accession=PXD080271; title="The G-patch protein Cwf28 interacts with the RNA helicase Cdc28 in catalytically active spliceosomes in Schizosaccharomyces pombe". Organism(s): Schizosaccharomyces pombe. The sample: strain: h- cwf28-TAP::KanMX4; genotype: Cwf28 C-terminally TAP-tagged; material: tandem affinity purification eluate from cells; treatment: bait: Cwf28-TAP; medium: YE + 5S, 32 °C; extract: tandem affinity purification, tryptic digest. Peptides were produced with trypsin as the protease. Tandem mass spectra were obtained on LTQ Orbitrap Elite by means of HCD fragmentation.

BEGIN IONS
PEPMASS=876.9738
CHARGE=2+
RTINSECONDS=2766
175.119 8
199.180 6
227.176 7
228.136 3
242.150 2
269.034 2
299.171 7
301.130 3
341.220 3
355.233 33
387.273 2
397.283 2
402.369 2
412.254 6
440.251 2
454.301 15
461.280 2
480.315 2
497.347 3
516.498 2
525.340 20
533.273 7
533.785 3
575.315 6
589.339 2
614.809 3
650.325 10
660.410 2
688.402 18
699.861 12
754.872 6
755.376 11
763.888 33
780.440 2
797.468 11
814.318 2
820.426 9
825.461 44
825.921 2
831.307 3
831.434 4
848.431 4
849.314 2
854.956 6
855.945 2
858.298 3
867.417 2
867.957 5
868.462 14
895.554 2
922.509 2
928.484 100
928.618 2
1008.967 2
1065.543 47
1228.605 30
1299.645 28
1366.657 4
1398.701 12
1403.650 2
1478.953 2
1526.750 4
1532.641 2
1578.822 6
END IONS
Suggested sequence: IIQVAYHPSNNELVR (confident, 99%)
Explained intensity: 89%; Neutral mass: 1751.933 Da
Marked peaks:
175.119	y1 +R
387.273	y3 +LV
831.434	y7
928.484	y8 +P
1065.543	y9 +H
533.273	y9^2+
1228.605	y10 +Y
614.809	y10^2+
1299.645	y11 +A
650.325	y11^2+
1398.701	y12 +V
699.861	y12^2+
1526.750	y13 +Q
763.888	y13^2+
820.426	y14^2+ +I
227.176	b2 +II
355.233	b3 +Q
454.301	b4 +V
525.340	b5 +A
688.402	b6 +Y
825.461	b7 +H
922.509	b8 +P
1366.657	b12
1578.822	b14 +LV
755.376	y13-NH3^2+
199.180	a2
497.347	a5
660.410	a6
797.468	a7
867.957	parent-H2O^2+
868.462	parent-NH3^2+
228.136	internal QV
242.150	internal IQ
299.171	internal QVA
301.130	internal YH
341.220	internal IQV
412.254	internal IQVA